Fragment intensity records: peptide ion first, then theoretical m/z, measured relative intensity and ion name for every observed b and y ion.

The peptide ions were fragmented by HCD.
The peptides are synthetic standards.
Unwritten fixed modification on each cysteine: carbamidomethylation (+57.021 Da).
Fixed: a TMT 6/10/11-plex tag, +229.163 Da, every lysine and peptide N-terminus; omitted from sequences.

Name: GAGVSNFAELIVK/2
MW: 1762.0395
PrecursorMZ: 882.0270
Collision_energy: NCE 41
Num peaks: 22
287.192 33 b1
358.229 34 b2
376.276 100 y1
415.250 75 b3
475.344 67 y2
514.319 56 b4
588.428 32 y3
601.351 28 b5
701.512 20 y4
715.394 74 b6
830.555 9 y5
862.462 36 b7
901.592 10 y6
933.499 31 b8
1048.660 4 y7
1062.542 69 b9
1162.703 2 y8
1175.626 29 b10
1249.735 4 y9
1288.710 10 b11
1387.778 3 b12
1405.825 2 y11

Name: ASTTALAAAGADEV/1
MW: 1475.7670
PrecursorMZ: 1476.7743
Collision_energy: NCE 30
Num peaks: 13
301.207 13 b1
388.239 10 b2
489.287 12 b3
590.335 28 b4
661.372 76 b5
774.456 96 b6
845.493 100 b7
916.530 84 b8
987.567 46 b9
1044.589 21 b10
1115.626 11 b11
1230.653 26 b12
1359.695 10 b13

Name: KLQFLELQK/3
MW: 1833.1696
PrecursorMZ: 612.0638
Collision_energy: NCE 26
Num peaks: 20
294.218 9 b1(2+)
309.213 4 y3(2+)
350.760 8 b2(2+)
376.276 27 y1
414.789 48 b3(2+)
488.323 45 b4(2+)
504.334 43 y2
544.865 65 b5(2+)
609.387 100 b6(2+)
617.418 39 y3
665.929 62 b7(2+)
729.958 32 b8(2+)
746.461 37 y4
859.545 23 y5
975.639 3 b4
1006.613 13 y6
1088.723 4 b5
1217.766 4 b6
1247.756 4 y8
1330.850 3 b7

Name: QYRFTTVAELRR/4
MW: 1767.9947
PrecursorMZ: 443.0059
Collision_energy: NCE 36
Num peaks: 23
120.081 11 imm. F
166.114 2 y2(2+)
175.119 39 y1
222.656 100 y3(2+)
322.696 5 y5(2+)
331.220 2 y2
339.200 10 b3(2+)
358.229 18 b1
372.230 10 y6(2+)
422.754 15 y7(2+)
444.304 3 y3
463.258 6 b5(2+)
471.265 5 y11(3+)
473.277 21 y8(2+)
513.782 26 b6(2+)
521.292 6 b2
532.302 8 b11(3+)
546.812 15 y9(2+)
563.316 19 b7(2+)
598.835 16 b8(2+)
644.384 5 y5
663.356 31 b9(2+)
1026.557 2 b6

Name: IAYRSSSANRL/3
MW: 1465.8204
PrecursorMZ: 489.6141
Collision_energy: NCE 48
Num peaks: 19
132.102 5 y1
288.203 6 y2
343.254 77 b1
367.232 9 b4(2+)
402.246 9 y3
410.748 3 b5(2+)
414.291 100 b2
445.744 1 y8(2+)
454.264 5 b6(2+)
473.283 10 y4
497.780 10 b7(2+)
533.298 6 b8(2+)
560.315 15 y5
562.794 7 y10(2+)
577.355 23 b3
590.320 10 b9(2+)
647.347 11 y6
734.379 15 y7
890.480 2 y8

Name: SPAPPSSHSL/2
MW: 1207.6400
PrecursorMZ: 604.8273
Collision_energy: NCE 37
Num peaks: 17
110.071 100 imm. H
132.102 2 y1
219.134 4 y2
317.202 30 b1
356.193 18 y3
362.685 1 y7(2+)
443.225 6 y4
485.292 97 b3
495.764 16 b8(2+)
539.280 24 b9(2+)
582.345 8 b4
627.310 5 y6
724.362 26 y7
766.430 23 b6
795.400 1 y8
853.462 60 b7
892.452 4 y9

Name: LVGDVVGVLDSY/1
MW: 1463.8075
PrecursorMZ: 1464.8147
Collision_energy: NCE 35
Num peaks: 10
182.081 1 y1
343.254 33 b1
442.323 16 b2
499.344 6 b3
614.371 100 b4
713.440 30 b5
812.508 16 b6
869.529 24 b7
968.598 5 b8
1196.709 3 b10

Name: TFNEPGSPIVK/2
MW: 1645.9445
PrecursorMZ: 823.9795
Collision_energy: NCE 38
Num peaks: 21
331.218 59 b1
376.276 100 y1
463.797 2 y7(2+)
475.344 55 y2
478.286 33 b2
588.428 5 y3
592.329 54 b3
685.481 71 y4
721.372 82 b4
772.513 14 y5
818.425 6 b5
829.534 9 y6
875.446 11 b6
926.587 70 y7
962.478 25 b7
1055.630 5 y8
1059.531 2 b8
1169.673 6 y9
1172.615 11 b9
1271.683 7 b10
1316.741 5 y10

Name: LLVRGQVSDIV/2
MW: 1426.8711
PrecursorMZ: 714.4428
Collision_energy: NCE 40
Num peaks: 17
118.086 2 y1
231.170 5 y2
343.254 15 b1
384.768 3 b5(2+)
448.798 6 b6(2+)
456.338 15 b2
498.332 2 b7(2+)
541.848 5 b8(2+)
555.407 13 b3
599.361 100 b9(2+)
655.903 4 b10(2+)
768.529 3 b5
873.479 1 y8
896.588 2 b6
972.547 2 y9
1085.631 4 y10
1197.715 5 b9

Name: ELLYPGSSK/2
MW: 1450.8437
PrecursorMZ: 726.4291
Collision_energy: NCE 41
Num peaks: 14
352.711 1 y5(2+)
359.213 98 b1
376.276 19 y1
463.308 13 y2
472.297 100 b2
550.340 9 y3
585.381 76 b3
607.361 14 y4
704.414 92 y5
748.444 20 b4
867.477 18 y6
902.518 1 b6
980.561 5 y7
1093.646 2 y8

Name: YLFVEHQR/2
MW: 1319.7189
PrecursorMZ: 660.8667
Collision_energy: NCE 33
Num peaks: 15
175.119 90 y1
303.178 18 y2
393.234 81 b1
440.236 100 y3
506.318 53 b2
509.782 29 b6(2+)
569.279 18 y4
573.811 48 b7(2+)
653.386 55 b3
668.347 22 y5
752.454 42 b4
815.416 56 y6
881.497 97 b5
928.500 63 y7
1018.556 21 b6

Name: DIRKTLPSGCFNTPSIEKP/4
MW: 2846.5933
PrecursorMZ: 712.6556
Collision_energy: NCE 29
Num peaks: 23
116.071 9 y1
345.197 15 b1
450.274 32 y6(2+)
473.328 21 y2
500.797 4 y7(2+)
529.641 6 b10(3+)
578.664 10 b11(3+)
602.371 29 y3
616.678 69 b12(3+)
650.361 100 b13(3+)
682.712 2 b14(3+)
715.455 13 y4
749.417 5 b16(3+)
792.431 5 b17(3+)
793.958 6 b10(2+)
802.487 19 y5
867.492 9 b11(2+)
899.540 52 y6
911.517 7 b18(3+)
924.514 31 b12(2+)
975.038 32 b13(2+)
1000.588 4 y7
1067.080 3 b15(2+)

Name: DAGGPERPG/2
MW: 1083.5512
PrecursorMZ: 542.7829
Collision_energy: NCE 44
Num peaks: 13
173.092 67 y2
329.193 30 y3
345.197 60 b1
416.234 17 b2
456.740 19 b7(2+)
473.256 33 b3
530.277 100 b4
555.289 6 y5
612.310 6 y6
627.330 8 b5
669.331 13 y7
740.369 78 y8
756.373 23 b6

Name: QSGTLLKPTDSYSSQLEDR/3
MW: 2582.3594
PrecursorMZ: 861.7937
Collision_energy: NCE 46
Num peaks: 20
175.119 100 y1
290.146 37 y2
358.229 48 b1
419.188 5 y3
445.261 18 b2
502.282 21 b3
532.273 7 y4
593.882 18 b7(2+)
603.330 64 b4
660.331 4 y5
716.414 40 b5
747.363 7 y6
750.445 10 b10(2+)
793.961 3 b11(2+)
829.498 22 b6
834.395 7 y7
997.458 5 y8
1084.491 26 y9
1199.517 3 y10
1397.618 9 y12